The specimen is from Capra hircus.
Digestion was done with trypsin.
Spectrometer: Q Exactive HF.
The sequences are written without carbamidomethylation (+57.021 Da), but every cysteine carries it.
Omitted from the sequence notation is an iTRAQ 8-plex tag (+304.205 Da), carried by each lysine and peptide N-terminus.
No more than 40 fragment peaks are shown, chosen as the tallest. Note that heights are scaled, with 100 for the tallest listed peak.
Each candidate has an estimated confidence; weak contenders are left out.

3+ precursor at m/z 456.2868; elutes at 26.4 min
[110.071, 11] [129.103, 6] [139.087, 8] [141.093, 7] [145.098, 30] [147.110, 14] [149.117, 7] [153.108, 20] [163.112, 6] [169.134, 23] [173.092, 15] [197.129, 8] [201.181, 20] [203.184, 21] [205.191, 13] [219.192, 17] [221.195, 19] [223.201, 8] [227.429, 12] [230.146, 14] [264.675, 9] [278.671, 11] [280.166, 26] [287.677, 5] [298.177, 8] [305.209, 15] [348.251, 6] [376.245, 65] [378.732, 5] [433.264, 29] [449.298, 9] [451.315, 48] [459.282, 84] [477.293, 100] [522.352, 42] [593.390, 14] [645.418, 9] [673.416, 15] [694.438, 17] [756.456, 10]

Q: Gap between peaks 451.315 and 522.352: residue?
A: The residue mass of alanine (A) is 71.037, which matches the gap of 71.037.

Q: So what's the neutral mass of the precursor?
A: Using (m/z − 1.00728) × 3, the mass is 1365.839 Da.

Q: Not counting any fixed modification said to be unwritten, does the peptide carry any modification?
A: No modification to report.

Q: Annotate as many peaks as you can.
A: 477.293 = b2, 459.282 = b2-H2O, 376.245 = b1, 451.315 = y1, 522.352 = y2, 280.166 = internal-TPV-H2O, 169.134 = internal-PV-CO, 694.438 = y4, 673.416 = b4, 173.092 = internal-TA, 305.209 = tag ion, 593.390 = y3, 756.456 = b5-H2O, 645.418 = a4, 449.298 = a2, 298.177 = internal-TPV, 197.129 = internal-PV, 348.251 = a1

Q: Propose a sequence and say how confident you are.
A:
1) ATPVTAAK (99%)